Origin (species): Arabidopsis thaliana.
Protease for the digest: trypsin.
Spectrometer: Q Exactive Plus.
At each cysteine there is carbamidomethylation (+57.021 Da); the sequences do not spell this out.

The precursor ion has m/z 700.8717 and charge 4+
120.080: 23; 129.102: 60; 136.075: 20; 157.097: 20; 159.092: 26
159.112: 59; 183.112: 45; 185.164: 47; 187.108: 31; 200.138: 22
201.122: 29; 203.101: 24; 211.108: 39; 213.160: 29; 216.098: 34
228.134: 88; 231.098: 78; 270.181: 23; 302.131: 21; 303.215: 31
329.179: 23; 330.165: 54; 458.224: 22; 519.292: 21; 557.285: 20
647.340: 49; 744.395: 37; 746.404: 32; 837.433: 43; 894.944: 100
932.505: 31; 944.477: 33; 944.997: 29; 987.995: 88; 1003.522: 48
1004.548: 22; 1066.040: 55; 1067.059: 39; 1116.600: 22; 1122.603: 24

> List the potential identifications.
LNTEVLGVSVDSVFSHLAWVQTDRK [0.99]

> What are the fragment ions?
y2	303.215
y4	519.292
y5	647.340
y6	746.404
y7	932.505
y8	1003.522
y9	1116.600
y12(2+)	744.395
y14(2+)	837.433
y15(2+)	894.944
y16(2+)	944.477
y17(2+)	987.995
y19(2+)	1066.040
y20(2+)	1122.603
b2	228.134
b3	329.179
b4	458.224
b5	557.285
y1-H2O	129.102
b2-NH3	211.108
a2	200.138
int(GV)	157.097
int(VL-CO)	185.164
int(VL)	213.160
int(NT)	216.098
int(VLG)	270.181
int(SVD)	302.131
int(TEV)	330.165
imm F	120.080
imm W	159.092

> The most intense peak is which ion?
Ion y15(2+) is the peak at m/z 894.944: the last 15 residues (DSVFSHLAWVQTDRK), charge 2+.

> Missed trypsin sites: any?
Missed cleavage count: 1; located after R24.

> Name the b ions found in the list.
b2, b3, b4 and b5.

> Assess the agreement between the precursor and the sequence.
The calculated m/z equals 700.8712; accordingly, the error equals +0.8 ppm.